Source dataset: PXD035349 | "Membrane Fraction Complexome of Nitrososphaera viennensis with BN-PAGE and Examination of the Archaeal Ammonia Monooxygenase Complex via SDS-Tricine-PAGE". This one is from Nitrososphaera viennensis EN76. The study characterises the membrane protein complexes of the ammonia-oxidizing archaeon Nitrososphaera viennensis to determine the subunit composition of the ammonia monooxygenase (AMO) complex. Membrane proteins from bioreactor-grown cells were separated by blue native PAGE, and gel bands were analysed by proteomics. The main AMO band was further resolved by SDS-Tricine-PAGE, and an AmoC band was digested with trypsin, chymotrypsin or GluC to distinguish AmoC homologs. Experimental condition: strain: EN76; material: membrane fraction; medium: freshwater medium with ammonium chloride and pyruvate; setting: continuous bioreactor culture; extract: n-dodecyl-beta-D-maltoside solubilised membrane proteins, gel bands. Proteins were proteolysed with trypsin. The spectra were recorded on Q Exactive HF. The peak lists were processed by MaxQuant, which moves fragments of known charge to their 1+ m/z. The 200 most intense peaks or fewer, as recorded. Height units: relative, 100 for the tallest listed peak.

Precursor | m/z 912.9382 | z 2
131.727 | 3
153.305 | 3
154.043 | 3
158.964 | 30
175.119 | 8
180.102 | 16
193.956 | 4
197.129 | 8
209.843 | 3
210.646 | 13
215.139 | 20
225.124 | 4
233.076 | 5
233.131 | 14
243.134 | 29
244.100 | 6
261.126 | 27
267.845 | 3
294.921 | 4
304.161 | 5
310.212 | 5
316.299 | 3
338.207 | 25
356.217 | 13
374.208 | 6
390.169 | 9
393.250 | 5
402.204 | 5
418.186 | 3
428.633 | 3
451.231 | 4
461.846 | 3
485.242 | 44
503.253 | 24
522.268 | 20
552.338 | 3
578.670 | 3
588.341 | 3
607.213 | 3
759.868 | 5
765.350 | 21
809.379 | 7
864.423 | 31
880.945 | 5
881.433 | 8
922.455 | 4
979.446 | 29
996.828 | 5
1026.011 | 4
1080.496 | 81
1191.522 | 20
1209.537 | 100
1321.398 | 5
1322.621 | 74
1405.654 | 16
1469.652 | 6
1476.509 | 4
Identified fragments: 175.119 = y1 +R | 304.161 = y2 +E | 451.231 = y3 +F | 522.268 = y4 +A | 765.350 = y6 +NE | 864.423 = y7 +V | 979.446 = y8 +D | 1080.496 = y9 +T | 1209.537 = y10 +E | 1322.621 = y11 +I | 1469.652 = y12 +M[+15.9949] | 243.134 = b2 +EL | 356.217 = b3 +L | 503.253 = b4 +M[+15.9949] | 1191.522 = y10-H2O | 1405.654 = y12-CH4SO | 225.124 = b2-H2O | 338.207 = b3-H2O | 485.242 = b4-H2O | 552.338 = b5-CH4SO | 215.139 = a2 | 233.131 = internal LM[+15.9949]-CO | 261.126 = internal LM[+15.9949] | 374.208 = internal LLM[+15.9949] | 390.169 = internal M[+15.9949]IE
Likeliest peptide: ELLM[+15.9949]IETDVNEAFER
Posterior probability: 0.99
Chemical formula: C78H125N19O29S
Explained intensity: 78%
Bond coverage: 12 of 14
From protein: A-type ATP synthase subunit E (atpE, A0A060HIZ5)
Neutral mass: 1823.862 Da
Order not shown by the fragments: E1-L2, N10-E11